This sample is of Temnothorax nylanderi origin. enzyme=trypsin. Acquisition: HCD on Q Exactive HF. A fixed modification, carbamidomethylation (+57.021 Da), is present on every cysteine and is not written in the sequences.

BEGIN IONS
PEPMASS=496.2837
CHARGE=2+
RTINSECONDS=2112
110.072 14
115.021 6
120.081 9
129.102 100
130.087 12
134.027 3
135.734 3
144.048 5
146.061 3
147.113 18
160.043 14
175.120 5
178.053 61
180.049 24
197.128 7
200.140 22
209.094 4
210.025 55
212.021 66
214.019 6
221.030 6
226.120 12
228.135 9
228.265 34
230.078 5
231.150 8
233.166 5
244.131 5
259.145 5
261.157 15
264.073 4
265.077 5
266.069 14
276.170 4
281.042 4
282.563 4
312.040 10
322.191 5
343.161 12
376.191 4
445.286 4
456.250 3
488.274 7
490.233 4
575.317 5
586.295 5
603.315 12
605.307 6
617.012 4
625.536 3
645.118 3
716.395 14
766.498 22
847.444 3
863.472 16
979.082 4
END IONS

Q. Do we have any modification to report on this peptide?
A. Modifications to report: none.

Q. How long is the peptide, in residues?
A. Peptide length = 8 residues.

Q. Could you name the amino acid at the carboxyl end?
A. Lysine, K.

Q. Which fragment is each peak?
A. 147.113 y1 | 261.157 y2 | 488.274 y4 | 603.315 y5 | 716.395 y6 | 863.472 y7 | 276.170 b2 | 129.102 y1-H2O | 130.087 y1-NH3 | 244.131 y2-NH3 | 259.145 b2-NH3 | 120.081 imm F

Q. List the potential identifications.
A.
1. KFIDNINK	99%

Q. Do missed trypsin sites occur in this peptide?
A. The number of missed sites is 1: after K1.